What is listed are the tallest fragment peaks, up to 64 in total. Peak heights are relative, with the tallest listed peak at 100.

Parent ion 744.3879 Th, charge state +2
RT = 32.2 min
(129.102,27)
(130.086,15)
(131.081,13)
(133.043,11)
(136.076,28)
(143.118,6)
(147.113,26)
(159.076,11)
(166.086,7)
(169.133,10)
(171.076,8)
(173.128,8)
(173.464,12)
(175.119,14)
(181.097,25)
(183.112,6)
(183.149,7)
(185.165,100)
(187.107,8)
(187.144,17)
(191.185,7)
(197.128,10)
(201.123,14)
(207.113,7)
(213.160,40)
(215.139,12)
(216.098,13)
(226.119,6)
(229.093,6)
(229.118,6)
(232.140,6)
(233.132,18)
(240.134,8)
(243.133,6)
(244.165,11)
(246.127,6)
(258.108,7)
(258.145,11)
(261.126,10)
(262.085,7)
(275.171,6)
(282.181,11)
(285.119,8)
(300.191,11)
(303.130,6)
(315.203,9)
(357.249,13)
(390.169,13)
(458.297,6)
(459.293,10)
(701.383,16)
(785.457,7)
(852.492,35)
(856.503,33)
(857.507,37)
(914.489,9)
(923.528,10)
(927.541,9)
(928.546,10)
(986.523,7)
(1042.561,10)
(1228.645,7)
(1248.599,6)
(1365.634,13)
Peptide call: ITC(+57.02)AGEANAAILAGR
Confidence in the match: 0.90
PTMs: carbamidomethylation on C3
Chemical formula: C61H106N20O21S
Calculated monoisotopic mass: 1486.7562 Da
Intensity explained: 18%
Bonds covered: 6 of 14
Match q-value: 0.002
Measured neutral mass: 1486.761 Da
Peak assignments: immonium C(cam) at 133.043; y(1) at 175.119; a(2) at 187.144; b(2)-H2O at 197.128; b(2) at 215.139; y(2) at 232.140; y(8) at 785.457; y(9) at 856.503; y(9) iso1 at 857.507; y(11) at 1042.561

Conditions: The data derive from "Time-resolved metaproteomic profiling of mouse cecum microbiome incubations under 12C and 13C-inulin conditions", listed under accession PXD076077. Proteolysis: trypsin. Setup: Orbitrap Fusion, HCD.